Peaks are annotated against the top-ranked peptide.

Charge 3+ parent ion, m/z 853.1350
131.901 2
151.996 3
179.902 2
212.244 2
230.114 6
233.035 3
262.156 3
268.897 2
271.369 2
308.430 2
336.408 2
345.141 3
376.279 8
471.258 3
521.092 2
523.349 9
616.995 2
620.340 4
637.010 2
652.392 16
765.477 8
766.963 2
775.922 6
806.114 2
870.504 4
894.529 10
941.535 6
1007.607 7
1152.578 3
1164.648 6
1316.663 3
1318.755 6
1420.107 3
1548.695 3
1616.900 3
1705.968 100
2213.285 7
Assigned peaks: 230.114 b2, 345.141 b3, 376.279 y1, 471.258 b7++, 523.349 y2, 620.340 b10++, 652.392 y3, 765.477 y4, 775.922 b13++, 870.504 b6, 894.529 y5, 941.535 b7, 1007.607 y6, 1164.648 y17++, 1318.755 y9, 1616.900 y12, 2213.285 y16
Sequences that fit:
1) TQDPAK(+229.16)APNSPDVLEIEFK(+229.16)	0.99
Mods: a TMT 6/10/11-plex tag on K6 and a TMT 6/10/11-plex tag on K19
Chemical formula: C109[13C]8H187N25[15N]2O36
Mass error: -0.4 ppm
Intensity explained: 43%
Bond coverage: 11 of 18
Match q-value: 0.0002
Observed mass: 2556.383 Da

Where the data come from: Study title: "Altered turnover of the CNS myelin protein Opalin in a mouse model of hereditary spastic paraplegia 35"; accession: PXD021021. The sample was prepared from Mus musculus. Sample conditions: material: brain myelin; mixed conditions: wild type and FA2H knockout at 6, 13 and 17 months. Enzymatic digestion was performed using trypsin. Measured on LTQ Orbitrap Velos. Note that fragments of known charge are reported as if singly charged.